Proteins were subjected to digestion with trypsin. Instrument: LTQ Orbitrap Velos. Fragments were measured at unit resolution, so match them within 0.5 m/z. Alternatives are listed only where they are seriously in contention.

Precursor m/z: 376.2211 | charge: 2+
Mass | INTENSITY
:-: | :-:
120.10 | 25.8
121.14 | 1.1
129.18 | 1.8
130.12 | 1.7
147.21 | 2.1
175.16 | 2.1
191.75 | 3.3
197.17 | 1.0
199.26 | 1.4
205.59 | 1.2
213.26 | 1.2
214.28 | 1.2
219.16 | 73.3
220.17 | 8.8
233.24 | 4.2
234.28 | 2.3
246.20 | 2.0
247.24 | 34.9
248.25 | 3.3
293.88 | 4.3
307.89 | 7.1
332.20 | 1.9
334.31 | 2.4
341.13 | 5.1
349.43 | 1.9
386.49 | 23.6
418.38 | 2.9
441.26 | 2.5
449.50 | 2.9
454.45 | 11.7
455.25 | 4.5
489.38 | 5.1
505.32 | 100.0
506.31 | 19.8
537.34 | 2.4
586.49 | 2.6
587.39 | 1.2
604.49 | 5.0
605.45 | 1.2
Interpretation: FVSTAVK
Confidence: 98%
Modified residues: none
Molecular formula: C35H58N8O10
Calculated mass: 750.4276 Da
Share of listed intensity explained: 59%
Backbone bonds with an ion: 4 of 6
Residues the ladder does not order: T4-V6
Annotated peaks: {"147.21": "y1", "418.38": "y4", "505.32": "y5", "604.49": "y6", "247.24": "b2", "334.31": "b3", "586.49": "y6-H2O", "219.16": "a2"}